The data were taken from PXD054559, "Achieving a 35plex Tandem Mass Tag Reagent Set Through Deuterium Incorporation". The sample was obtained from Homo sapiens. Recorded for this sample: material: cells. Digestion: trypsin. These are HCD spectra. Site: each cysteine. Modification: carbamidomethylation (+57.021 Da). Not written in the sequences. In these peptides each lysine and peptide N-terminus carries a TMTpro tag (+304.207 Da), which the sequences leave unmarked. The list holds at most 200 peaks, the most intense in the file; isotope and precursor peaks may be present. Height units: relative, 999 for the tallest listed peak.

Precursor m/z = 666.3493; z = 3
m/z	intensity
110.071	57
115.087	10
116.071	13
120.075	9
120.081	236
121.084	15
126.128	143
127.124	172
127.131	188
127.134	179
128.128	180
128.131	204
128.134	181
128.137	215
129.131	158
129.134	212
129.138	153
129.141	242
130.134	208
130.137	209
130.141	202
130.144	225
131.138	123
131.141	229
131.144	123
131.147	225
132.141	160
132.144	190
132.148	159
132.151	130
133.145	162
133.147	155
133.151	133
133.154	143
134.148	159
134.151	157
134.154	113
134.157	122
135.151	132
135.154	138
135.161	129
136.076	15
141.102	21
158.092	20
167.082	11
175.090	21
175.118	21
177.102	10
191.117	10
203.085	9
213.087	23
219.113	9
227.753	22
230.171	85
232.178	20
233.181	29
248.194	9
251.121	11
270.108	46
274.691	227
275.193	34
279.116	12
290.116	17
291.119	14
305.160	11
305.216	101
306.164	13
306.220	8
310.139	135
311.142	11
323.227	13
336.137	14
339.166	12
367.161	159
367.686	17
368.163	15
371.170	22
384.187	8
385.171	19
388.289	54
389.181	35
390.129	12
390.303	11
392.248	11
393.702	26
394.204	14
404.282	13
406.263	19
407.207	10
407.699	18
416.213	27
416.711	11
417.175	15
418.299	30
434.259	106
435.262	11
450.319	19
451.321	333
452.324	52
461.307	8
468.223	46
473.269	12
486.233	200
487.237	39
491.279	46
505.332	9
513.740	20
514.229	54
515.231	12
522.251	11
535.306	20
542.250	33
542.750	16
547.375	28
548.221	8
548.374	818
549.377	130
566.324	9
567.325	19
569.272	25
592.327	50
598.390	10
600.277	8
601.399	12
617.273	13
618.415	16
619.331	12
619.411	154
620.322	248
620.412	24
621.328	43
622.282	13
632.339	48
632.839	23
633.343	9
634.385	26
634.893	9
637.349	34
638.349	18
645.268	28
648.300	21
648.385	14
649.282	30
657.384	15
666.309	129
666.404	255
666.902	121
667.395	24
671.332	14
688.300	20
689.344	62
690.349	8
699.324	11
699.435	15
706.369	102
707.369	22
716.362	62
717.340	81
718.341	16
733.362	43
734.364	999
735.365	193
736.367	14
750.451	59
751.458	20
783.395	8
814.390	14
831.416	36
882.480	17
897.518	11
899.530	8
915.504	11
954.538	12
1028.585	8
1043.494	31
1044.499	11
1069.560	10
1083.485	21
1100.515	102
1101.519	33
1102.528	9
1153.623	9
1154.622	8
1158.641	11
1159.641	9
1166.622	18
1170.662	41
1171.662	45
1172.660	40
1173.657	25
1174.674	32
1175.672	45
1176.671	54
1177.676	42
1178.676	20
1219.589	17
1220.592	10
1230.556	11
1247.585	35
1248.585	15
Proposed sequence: EGENPPDGFMAPK, 0.99
Modified residues: only the fixed ones
Chemical formula: C76[13C]14H139N17[15N]4O27S
Precursor mass error: +2.0 ppm
Share of listed intensity explained: 80%
Backbone bonds with an ion: 12 of 12
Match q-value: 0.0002
Protein: Bifunctional 3'-phosphoadenosine 5'-phosphosulfate synthase 2 (PAPSS2, O95340)
Protein positions: 587-599
Species: Homo sapiens
Observed mass: 1996.026 Da
Residues the ladder does not order: none
Annotation:
imm. F: 120.081
imm. F 13C: 121.084
reporter ion: 126.128
reporter ion: 127.124
reporter ion: 127.131
reporter ion: 127.134
reporter ion: 128.128
reporter ion: 128.131
reporter ion: 128.134
reporter ion: 128.137
reporter ion: 129.131
reporter ion: 129.134
reporter ion: 129.138
reporter ion: 129.141
reporter ion: 130.134
reporter ion: 130.137
reporter ion: 130.141
reporter ion: 130.144
reporter ion: 131.138
reporter ion: 131.141
reporter ion: 131.144
reporter ion: 131.147
reporter ion: 132.141
reporter ion: 132.144
reporter ion: 132.148
reporter ion: 132.151
reporter ion: 133.145
reporter ion: 133.147
reporter ion: 133.151
reporter ion: 133.154
reporter ion: 134.148
reporter ion: 134.151
reporter ion: 134.154
reporter ion: 134.157
reporter ion: 135.151
reporter ion: 135.154
reporter ion: 135.161
internal MA-CO: 175.090
internal MA: 203.085
internal PD: 213.087
internal FM-CO: 251.121
internal PDG: 270.108
y2²⁺: 274.691
y2²⁺ 13C: 275.193
internal FM: 279.116
whole tag: 305.216
whole tag 13C: 306.220
internal PPD: 310.139
internal PPD 13C: 311.142
internal GFM: 336.137
internal PPDG: 367.161
internal PPDG 13C: 368.163
a1: 406.263
internal PDGF: 417.175
b1: 434.259
b1 13C: 435.262
y1: 451.321
y1 13C: 452.324
b2-H2O: 473.269
b2: 491.279
internal PPDGF: 514.229
internal PPDGF 13C: 515.231
internal PDGFM: 548.221
y2: 548.374
y2 13C: 549.377
a3: 592.327
y3-H2O: 601.399
y3: 619.411
b3: 620.322
y3 13C: 620.412
b3 13C: 621.328
y9²⁺: 632.339
y9²⁺ 13C: 632.839
y9²⁺ 13C2: 633.343
internal PPDGFM: 645.268
a4: 706.369
a4 13C: 707.369
b4-NH3: 717.340
b4-NH3 13C: 718.341
b4: 734.364
b4 13C: 735.365
b4 13C2: 736.367
y4: 750.451
y4 13C: 751.458
b5-NH3: 814.390
b5: 831.416
y5: 897.518
y6: 954.538
b7: 1043.494
b7 13C: 1044.499
y7: 1069.560
b8-NH3: 1083.485
b8: 1100.515
b8 13C: 1101.519
b8 13C2: 1102.528
y8: 1166.622
a9: 1219.589
a9 13C: 1220.592
b9-NH3: 1230.556
b9: 1247.585
b9 13C: 1248.585